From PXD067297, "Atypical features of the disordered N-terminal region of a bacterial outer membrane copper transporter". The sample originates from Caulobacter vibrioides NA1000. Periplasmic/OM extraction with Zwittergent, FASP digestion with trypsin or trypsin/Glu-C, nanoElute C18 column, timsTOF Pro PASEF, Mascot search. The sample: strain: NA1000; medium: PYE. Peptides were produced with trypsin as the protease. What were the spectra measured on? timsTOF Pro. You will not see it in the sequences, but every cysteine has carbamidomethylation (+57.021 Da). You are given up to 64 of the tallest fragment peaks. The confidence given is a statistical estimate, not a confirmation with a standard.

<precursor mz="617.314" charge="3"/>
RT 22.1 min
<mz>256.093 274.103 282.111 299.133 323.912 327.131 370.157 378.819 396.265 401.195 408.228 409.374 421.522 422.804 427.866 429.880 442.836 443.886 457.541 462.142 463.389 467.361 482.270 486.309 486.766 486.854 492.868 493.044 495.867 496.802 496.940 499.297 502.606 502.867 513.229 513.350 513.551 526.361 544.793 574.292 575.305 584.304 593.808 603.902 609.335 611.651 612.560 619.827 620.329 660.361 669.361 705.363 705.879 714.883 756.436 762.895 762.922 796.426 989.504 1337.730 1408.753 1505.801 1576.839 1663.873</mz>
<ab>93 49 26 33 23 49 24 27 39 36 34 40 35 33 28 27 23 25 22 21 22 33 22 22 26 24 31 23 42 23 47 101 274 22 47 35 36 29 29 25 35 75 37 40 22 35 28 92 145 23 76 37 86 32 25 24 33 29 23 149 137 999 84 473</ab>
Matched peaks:
- 499.297: y4
- 756.436: y6 +KE
- 584.304: y11++
- 619.827: y12++ +A
- 669.361: y13++ +V
- 1408.753: y14 +A
- 1505.801: y15 +P
- 1576.839: y16 +A
- 1663.873: y17 +S
- 274.103: b3 +GES
- 513.229: b6 +APA
- 482.270: y4-NH3
- 575.305: y11-H2O++
- 660.361: y13-H2O++
- 256.093: b3-H2O
- 327.131: b4-H2O
Suggested sequence: GESAPAVAT[Dehydrated]GDGVKEPLNR
Confidence: 45%
Alternatives: GESAPAVATGD[Dehydrated]GVKEPLNR, probability 40%; another sequence or form, probability 15%
Source protein: Outer membrane protein (CCNA_03609, A0A0H3CCM9); Residues: 375-393; Species: Caulobacter vibrioides; Measured neutral mass: 1848.920 Da